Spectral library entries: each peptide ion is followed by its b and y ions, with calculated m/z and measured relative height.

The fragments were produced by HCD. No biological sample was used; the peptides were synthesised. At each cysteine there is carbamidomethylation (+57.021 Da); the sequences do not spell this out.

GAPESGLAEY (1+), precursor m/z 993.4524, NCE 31
182.081 70 [y1]
226.119 90 [b3]
311.124 70 [y2]
355.161 130 [b4]
382.161 80 [y3]
442.193 220 [b5]
499.215 230 [b6]
612.299 509 [b7]
639.298 140 [y6]
683.336 410 [b8]
812.378 190 [b9]
865.394 999 [y8]

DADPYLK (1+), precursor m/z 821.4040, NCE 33
147.113 60 [y1]
187.071 30 [b2]
260.197 280 [y2]
302.098 140 [b3]
399.151 280 [b4]
423.260 110 [y3]
520.313 999 [y4]
562.214 150 [b5]
635.340 40 [y5]
675.298 90 [b6]
706.377 30 [y6]

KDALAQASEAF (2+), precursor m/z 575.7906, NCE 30
166.086 999 [y1]
237.123 440 [y2]
244.129 70 [b2]
314.177 80 [b6++]
315.166 60 [b3]
349.695 70 [b7++]
366.166 20 [y3]
393.211 40 [b8++]
428.250 110 [b4]
453.198 20 [y4]
457.733 50 [b9++]
493.251 30 [b10++]
499.287 170 [b5]
524.235 20 [y5]
627.346 170 [b6]
652.294 30 [y6]
698.383 280 [b7]
785.415 130 [b8]
914.458 490 [b9]
985.495 370 [b10]

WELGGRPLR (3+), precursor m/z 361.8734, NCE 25
175.119 50 [y1]
299.693 20 [y5++]
316.129 40 [b2]
328.204 180 [y6++]
384.746 649 [y7++]
449.267 999 [y8++]

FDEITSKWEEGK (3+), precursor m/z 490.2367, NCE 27
147.113 50 [y1]
204.134 220 [y2]
263.103 350 [b2]
324.653 10 [y5++]
333.177 80 [y3]
388.701 40 [y6++]
392.145 140 [b3]
432.217 80 [y7++]
462.219 60 [y4]
482.740 410 [y8++]
505.229 20 [b4]
539.282 310 [y9++]
603.804 539 [y10++]
648.299 160 [y5]
661.317 999 [y11++]
776.394 50 [y6]
863.426 90 [y7]
964.473 160 [y8]
1077.557 20 [y9]

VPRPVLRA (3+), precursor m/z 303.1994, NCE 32
197.128 110 [b2]
246.156 30 [y2]
278.184 60 [y5++]
356.235 90 [y6++]
359.240 80 [y3]
404.761 999 [y7++]
450.282 190 [b4]
458.309 90 [y4]
555.361 959 [y5]

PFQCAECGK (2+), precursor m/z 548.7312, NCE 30
147.113 120 [y1]
204.134 220 [y2]
245.128 769 [b2]
364.165 529 [y3]
373.187 400 [b3]
426.671 80 [y7++]
493.208 260 [y4]
500.205 140 [y8++]
533.218 110 [b4]
564.245 420 [y5]
604.255 60 [b5]
724.275 999 [y6]
733.297 80 [b6]
852.334 859 [y7]
999.402 999 [y8]